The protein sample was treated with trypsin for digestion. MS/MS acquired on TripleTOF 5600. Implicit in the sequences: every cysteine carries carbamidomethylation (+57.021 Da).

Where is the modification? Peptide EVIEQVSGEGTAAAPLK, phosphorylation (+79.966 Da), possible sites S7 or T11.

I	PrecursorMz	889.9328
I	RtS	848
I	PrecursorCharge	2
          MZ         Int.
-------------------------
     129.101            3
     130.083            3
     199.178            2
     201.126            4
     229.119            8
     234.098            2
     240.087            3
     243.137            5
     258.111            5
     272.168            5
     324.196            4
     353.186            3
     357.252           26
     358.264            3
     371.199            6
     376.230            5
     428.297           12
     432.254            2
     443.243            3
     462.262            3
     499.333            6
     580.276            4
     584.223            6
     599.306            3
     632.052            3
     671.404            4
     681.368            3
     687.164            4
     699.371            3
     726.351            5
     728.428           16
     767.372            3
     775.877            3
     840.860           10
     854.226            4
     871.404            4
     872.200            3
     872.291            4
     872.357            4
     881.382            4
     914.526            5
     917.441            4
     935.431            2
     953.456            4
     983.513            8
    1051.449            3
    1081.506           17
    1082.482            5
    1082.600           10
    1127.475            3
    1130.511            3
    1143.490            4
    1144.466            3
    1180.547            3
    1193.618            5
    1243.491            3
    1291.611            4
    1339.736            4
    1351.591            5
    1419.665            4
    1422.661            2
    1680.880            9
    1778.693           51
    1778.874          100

Site assignment: S7 (EVIEQVS(+79.97)GEGTAAAPLK). For y7 at 671.404, y8 at 728.428 and b9 at 1051.449, S7 gives a match and placement on T11 gives none.

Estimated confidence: 99%
Annotated peaks: [(357.252, "y3"), (499.333, "y5"), (671.404, "y7"), (728.428, "y8"), (1081.506, "y11"), (1180.547, "y12"), (775.877, "y15^2"), (229.119, "b2"), (599.306, "b5"), (1051.449, "b9"), (1351.591, "b13"), (129.101, "y1-18"), (983.513, "y11-98"), (1082.600, "y12-98"), (1291.611, "y13-17"), (1419.665, "y14-18"), (767.372, "y15-17^2"), (324.196, "b3-18"), (953.456, "b9-98"), (201.126, "a2"), (1778.874, "prec")]